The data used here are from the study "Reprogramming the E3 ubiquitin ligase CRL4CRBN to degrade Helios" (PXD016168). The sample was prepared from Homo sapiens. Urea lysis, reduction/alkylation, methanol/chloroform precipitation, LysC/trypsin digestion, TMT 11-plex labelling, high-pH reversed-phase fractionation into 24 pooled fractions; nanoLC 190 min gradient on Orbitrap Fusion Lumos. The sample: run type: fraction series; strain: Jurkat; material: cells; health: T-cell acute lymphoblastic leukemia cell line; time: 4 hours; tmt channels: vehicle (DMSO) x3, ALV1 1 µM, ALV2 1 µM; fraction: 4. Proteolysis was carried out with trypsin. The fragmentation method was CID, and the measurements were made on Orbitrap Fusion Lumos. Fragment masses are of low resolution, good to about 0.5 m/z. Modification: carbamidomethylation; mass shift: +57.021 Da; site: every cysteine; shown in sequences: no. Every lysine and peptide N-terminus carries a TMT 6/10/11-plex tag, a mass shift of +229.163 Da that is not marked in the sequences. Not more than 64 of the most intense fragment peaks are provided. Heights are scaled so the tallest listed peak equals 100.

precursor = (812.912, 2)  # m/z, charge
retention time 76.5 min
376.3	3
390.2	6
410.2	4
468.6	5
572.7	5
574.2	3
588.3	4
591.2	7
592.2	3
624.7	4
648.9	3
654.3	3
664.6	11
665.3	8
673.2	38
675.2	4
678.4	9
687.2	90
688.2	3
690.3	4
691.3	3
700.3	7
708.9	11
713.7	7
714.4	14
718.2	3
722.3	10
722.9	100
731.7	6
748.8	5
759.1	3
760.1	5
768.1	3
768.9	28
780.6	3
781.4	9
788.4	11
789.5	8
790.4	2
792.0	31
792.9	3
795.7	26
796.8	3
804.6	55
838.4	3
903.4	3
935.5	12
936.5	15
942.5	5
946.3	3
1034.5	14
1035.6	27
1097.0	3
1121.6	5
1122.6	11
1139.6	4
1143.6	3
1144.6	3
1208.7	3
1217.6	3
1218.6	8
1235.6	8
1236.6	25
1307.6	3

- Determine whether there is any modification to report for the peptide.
  No, there is none to report.

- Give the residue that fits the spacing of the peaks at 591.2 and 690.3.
  The difference is 99.1, which corresponds to valine (V), residue mass 99.1.

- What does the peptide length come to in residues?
  The peptide has 13 residues.

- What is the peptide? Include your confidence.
  AASESLFVSNHAY, almost certain

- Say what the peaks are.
  390.2 -> y3, 591.2 -> y5, 690.3 -> y6, 588.3 -> b4, 788.4 -> b6, 935.5 -> b7, 1034.5 -> b8, 1121.6 -> b9, 1235.6 -> b10, 687.2 -> b11++, 722.3 -> b12++, 574.2 -> y5-NH3, 673.2 -> y6-NH3, 1236.6 -> y11-NH3, 1307.6 -> y12-NH3, 1217.6 -> b10-H2O, 1218.6 -> b10-NH3, 592.2 -> y5 iso1

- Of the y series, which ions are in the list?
  y3, y5 and y6.

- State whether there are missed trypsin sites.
  No, none.

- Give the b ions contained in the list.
  b4, b6, b7, b8, b9, b10, b11 and b12.